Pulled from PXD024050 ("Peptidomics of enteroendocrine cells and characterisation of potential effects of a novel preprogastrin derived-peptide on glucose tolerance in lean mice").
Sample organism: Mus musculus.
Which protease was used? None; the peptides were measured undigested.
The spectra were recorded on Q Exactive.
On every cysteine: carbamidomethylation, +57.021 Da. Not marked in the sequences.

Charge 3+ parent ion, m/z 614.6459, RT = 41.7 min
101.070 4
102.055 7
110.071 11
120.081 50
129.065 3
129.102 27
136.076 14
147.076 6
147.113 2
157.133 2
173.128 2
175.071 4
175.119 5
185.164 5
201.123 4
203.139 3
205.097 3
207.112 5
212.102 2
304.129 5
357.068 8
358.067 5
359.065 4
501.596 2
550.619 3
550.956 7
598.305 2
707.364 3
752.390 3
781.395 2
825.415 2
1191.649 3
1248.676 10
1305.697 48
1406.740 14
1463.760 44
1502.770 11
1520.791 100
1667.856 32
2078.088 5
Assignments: 175.119 [y1] | 1191.649 [y12] | 1248.676 [y13] | 1305.697 [y14] | 1406.740 [y15] | 1463.760 [y16] | 1520.791 [y17] | 1667.856 [y18] | 175.071 [b2] | 1502.770 [y17-H2O] | 752.390 [y17-NH3++] | 304.129 [b3-H2O] | 825.415 [b19-H2O++] | 147.076 [a2] | 205.097 [internal FG] | 120.081 [F immonium]
Candidates, best first:
1. SSFGGTGGGSVRIGSGGVFR	highly likely, 90%
PTMs: none | Calculated mass: 1840.9180 Da | Precursor error: -1.2 ppm | Explained intensity: 72% | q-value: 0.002 | From protein: Keratin, type I cytoskeletal 19 (Krt19, P19001) | Order not fixed by the main ion series: G9-F19